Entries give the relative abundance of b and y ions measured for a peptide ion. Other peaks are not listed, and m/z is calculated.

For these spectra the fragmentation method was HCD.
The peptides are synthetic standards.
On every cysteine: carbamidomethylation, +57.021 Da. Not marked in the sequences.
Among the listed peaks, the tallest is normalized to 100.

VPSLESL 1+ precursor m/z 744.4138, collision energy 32
(132.102 9) [y1]
(197.128 49) [b2]
(219.134 20) [y2]
(284.160 80) [b3]
(348.177 5) [y3]
(397.245 44) [b4]
(461.261 5) [y4]
(526.287 80) [b5]
(613.319 22) [b6]
(645.345 100) [y6]

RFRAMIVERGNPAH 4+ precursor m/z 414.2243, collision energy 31
(156.077 100) [y1]
(227.114 3) [y2]
(230.643 4) [b3²⁺]
(266.161 2) [b4²⁺]
(324.167 4) [y3]
(326.170 1) [y6²⁺]
(331.681 2) [b5²⁺]
(387.222 3) [b9³⁺]
(388.223 4) [b6²⁺]
(390.691 2) [y7²⁺]
(406.229 4) [b10³⁺]
(437.758 5) [b7²⁺]
(440.225 6) [y8²⁺]
(444.244 42) [b11³⁺]
(476.594 35) [b12³⁺]
(496.767 3) [y9²⁺]
(499.930 2) [y13³⁺]
(500.273 80) [b13³⁺]
(502.279 6) [b8²⁺]
(608.840 1) [b10²⁺]
(662.356 2) [b5]
(665.862 2) [b11²⁺]
(714.388 3) [b12²⁺]
(775.440 4) [b6]

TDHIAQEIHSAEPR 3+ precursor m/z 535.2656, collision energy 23
(272.172 80) [y2]
(348.675 20) [y6²⁺]
(354.141 20) [b3]
(405.217 20) [y7²⁺]
(523.257 40) [b9²⁺]
(559.283 40) [y5]
(569.286 80) [y10²⁺]
(625.828 40) [y11²⁺]
(666.813 100) [b12²⁺]
(795.363 20) [b7]